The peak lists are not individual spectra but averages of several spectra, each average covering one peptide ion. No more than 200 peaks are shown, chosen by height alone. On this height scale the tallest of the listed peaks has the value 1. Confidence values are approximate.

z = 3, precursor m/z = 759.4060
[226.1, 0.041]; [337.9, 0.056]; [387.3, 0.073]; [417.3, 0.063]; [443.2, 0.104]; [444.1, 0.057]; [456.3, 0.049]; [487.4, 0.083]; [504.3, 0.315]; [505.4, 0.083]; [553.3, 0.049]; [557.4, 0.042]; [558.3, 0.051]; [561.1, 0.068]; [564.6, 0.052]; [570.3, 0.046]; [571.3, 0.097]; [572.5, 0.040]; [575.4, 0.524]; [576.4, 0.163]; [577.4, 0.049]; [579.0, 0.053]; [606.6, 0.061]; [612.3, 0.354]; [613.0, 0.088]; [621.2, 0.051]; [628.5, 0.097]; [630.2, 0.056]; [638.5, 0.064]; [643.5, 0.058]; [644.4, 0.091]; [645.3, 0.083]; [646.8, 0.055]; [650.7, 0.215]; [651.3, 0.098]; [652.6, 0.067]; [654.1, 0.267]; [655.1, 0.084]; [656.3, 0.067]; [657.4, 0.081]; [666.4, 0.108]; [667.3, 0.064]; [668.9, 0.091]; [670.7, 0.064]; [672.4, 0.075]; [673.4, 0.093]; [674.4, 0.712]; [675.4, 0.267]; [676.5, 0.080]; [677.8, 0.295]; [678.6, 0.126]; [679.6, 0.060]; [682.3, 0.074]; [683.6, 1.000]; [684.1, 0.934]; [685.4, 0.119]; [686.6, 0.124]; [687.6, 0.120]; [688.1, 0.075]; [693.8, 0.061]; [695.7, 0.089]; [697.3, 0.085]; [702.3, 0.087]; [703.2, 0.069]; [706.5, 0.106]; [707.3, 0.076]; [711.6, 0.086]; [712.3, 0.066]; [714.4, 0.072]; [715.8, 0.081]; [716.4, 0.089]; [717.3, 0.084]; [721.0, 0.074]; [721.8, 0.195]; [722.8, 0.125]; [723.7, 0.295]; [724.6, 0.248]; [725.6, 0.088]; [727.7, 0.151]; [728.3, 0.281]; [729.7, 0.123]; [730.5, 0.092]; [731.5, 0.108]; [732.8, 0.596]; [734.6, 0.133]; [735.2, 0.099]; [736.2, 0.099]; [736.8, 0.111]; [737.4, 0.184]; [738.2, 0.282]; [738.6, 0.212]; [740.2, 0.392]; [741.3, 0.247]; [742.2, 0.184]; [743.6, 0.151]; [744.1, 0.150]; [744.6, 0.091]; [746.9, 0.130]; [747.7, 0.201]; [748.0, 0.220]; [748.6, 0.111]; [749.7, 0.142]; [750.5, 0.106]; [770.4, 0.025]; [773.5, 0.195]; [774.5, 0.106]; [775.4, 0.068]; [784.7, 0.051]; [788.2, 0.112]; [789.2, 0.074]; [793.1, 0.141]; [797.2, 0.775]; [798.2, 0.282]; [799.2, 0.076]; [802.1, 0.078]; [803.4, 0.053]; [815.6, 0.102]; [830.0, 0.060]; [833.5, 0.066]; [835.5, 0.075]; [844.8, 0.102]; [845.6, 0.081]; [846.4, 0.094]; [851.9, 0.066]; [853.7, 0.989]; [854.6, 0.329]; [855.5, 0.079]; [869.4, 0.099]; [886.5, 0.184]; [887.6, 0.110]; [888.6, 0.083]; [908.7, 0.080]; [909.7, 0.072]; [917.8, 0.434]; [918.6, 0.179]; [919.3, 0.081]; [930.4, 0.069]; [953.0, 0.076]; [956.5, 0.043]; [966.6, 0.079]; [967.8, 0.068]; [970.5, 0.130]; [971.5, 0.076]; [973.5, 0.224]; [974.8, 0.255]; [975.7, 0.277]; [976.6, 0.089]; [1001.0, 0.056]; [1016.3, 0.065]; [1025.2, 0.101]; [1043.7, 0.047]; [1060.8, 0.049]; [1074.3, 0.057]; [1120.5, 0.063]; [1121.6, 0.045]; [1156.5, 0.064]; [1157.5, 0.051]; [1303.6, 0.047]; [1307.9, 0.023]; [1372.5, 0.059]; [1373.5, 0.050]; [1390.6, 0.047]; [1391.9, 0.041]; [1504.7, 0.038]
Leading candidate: LDVDKLNGDWFSIVVASNKR 99%
Molecular formula: C102H162N28O31
Theoretical neutral mass: 2275.1961 Da
Residues whose order the peaks leave open: L1-D2, V3-D4, N18-R20
Fragment ions: y18+++ 683.6, y15++ 853.7, y14++ 797.2, y6 674.4, y5 575.4, y16++ 917.8, y13++ 740.2, y16+++ 612.3, y4 504.3, y11++ 654.1, y6 iso1 675.4, y9 973.5, y7 773.5, y8 886.5, y5 iso1 576.4, b9 970.5, y8 iso1 887.6, b6-H2O 666.4, y7 iso1 774.5, b4 443.2, b5 571.3, y12++ 711.6, y4 iso1 505.4, b14++ 802.1, b9 iso1 971.5, b17++ 930.4, b10 1156.5, y3 417.3, y10 1120.5, b10++ 579.0, b10 iso1 1157.5, y5-NH3 558.3, b5-H2O 553.3, b12 1390.6, b11 1303.6, y10 iso1 1121.6

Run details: Organism of origin: Rattus norvegicus. MS/MS fragmentation: CID. MS2 resolution: low (0.5 m/z tolerance).